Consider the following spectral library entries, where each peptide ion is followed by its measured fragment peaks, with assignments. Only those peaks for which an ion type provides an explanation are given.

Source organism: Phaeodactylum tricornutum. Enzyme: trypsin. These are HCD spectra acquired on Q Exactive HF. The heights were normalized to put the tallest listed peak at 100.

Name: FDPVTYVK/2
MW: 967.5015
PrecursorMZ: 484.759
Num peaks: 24
120.081 100 immonium F
129.102 20 y(1)-H2O
130.086 16 y(1)-NH3
136.076 33 immonium Y
147.113 23 y(1)
169.133 24 int PV-CO
183.112 4 int VT-H2O
197.128 16 int PV
201.123 7 int VT
235.107 21 a(2)
237.123 4 int TY-CO
246.181 11 y(2)
263.102 5 b(2)
265.119 13 int TY
280.165 8 int PVT-H2O
298.176 15 int PVT
346.176 7 int VTY-H2O
353.710 9 y(6)²⁺
364.186 6 int VTY
409.242 8 y(3)
461.239 10 int PVTY
510.292 20 y(4)
609.365 11 y(5)
706.412 14 y(6)
Confidence: near certain